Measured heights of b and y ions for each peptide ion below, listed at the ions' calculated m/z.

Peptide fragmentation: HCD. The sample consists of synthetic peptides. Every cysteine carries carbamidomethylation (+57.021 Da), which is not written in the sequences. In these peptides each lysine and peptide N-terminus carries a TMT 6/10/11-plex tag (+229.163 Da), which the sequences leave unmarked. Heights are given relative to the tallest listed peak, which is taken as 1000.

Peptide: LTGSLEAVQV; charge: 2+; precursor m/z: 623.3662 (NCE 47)
118.0863: 100 "y1" / 246.1448: 50 "y2" / 343.2543: 360 "b1" / 444.3019: 160 "b2" / 501.3234: 210 "b3" /
588.3555: 1000 "b4" / 701.4395: 610 "b5" / 830.4821: 830 "b6" / 901.5192: 150 "b7"

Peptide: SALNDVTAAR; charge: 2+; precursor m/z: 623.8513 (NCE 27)
175.1190: 310 "y1" / 246.1561: 30 "y2" / 317.2022: 140 "b1" / 388.2393: 120 "b2" / 418.2408: 50 "y4" /
465.7538: 120 "y9²⁺" / 501.3234: 100 "b3" / 517.3093: 990 "y5" / 632.3362: 40 "y6" / 730.3933: 1000 "b5" /
746.3792: 70 "y7" / 829.4617: 100 "b6" / 859.4632: 110 "y8" / 930.5094: 280 "b7" / 1001.5465: 160 "b8" /
1072.5836: 230 "b9"

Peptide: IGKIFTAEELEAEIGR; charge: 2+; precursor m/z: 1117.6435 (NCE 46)
175.1190: 900 "y1" / 232.1404: 350 "y2" / 343.2543: 540 "b1" / 345.2245: 840 "y3" / 400.2757: 370 "b2" /
474.2671: 160 "y4" / 545.3042: 690 "y5" / 659.9104: 670 "b8²⁺" / 674.3468: 130 "y6" / 724.4317: 1000 "b9²⁺" /
757.5336: 620 "b3" / 780.9737: 130 "b10²⁺" / 787.4308: 330 "y7" / 870.6177: 180 "b4" / 916.4734: 130 "y8" /
1017.6861: 70 "b5" / 1116.5531: 100 "y10" / 1118.7338: 80 "b6"

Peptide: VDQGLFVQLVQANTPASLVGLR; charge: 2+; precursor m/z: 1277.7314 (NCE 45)
175.1190: 330 "y1" / 288.2030: 40 "y2" / 329.2386: 310 "b1" / 345.2245: 90 "y3" / 444.2656: 1000 "b2" /
557.3770: 60 "y5" / 572.3242: 310 "b3" / 629.3456: 680 "b4" / 644.4090: 60 "y6" / 715.4461: 130 "y7" /
742.4297: 660 "b5" / 812.4988: 290 "y8" / 889.4981: 650 "b6" / 913.5466: 60 "y9" / 988.5665: 320 "b7" /
1027.5895: 50 "y10" / 1098.6266: 130 "y11" / 1116.6251: 280 "b8" / 1226.6852: 110 "y12" / 1229.7091: 90 "b9" /
1325.7535: 110 "y13" / 1328.7776: 60 "b10" / 1438.8376: 110 "y14" / 1566.8962: 80 "y15" / 1665.9646: 50 "y16" /
1813.0331: 40 "y17"

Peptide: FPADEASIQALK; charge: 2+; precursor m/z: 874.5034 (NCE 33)
376.2757: 430 "y1" / 377.2386: 1000 "b1" / 474.2914: 40 "b2" / 489.3598: 210 "y2" / 545.3285: 70 "b3" /
560.3969: 260 "y3" / 660.3555: 430 "b4" / 686.3877: 130 "y11²⁺" / 688.4555: 260 "y4" / 789.3980: 120 "b5" /
801.5396: 100 "y5" / 860.4351: 90 "b6" / 888.5716: 180 "y6" / 947.4672: 120 "b7" / 959.6087: 130 "y7" /
1060.5513: 80 "b8" / 1088.6512: 270 "y8" / 1188.6099: 100 "b9" / 1203.6782: 60 "y9" / 1259.6470: 110 "b10" /
1274.7153: 50 "y10" / 1371.7681: 670 "y11"

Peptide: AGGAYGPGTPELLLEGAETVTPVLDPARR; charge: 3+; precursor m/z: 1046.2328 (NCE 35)
175.1190: 283 "y1" / 250.1586: 522 "y4²⁺" / 301.2073: 65 "b1" / 358.2288: 22 "b2" / 415.2502: 43 "b3" /
462.2747: 65 "y8²⁺" / 486.2874: 152 "b4" / 499.3099: 1000 "y4" / 512.7985: 43 "y9²⁺" / 612.8566: 65 "y11²⁺" /
614.3369: 22 "y5" / 649.3507: 217 "b5" / 706.3721: 283 "b6" / 712.8964: 43 "y13²⁺" / 741.4072: 130 "y14²⁺" /
805.9285: 22 "y15²⁺" / 860.4464: 87 "b8" / 862.4705: 22 "y16²⁺" / 923.5421: 65 "y8" / 961.4941: 565 "b9" /
975.5546: 43 "y18²⁺" / 1024.5898: 65 "y9" / 1088.6023: 65 "y20²⁺" / 1123.6582: 22 "y10" / 1187.5895: 174 "b11" /
1216.1632: 65 "y23²⁺" / 1224.7059: 43 "y11" / 1244.6740: 65 "y24²⁺" / 1300.6735: 130 "b12" / 1326.2056: 43 "y25²⁺" /
1353.7485: 22 "y12" / 1390.2349: 22 "y27²⁺" / 1413.7576: 109 "b13" / 1418.7456: 65 "y28²⁺" / 1481.8070: 87 "y14" /
1526.8416: 43 "b14" / 1610.8496: 22 "y15" / 1655.8842: 43 "b15"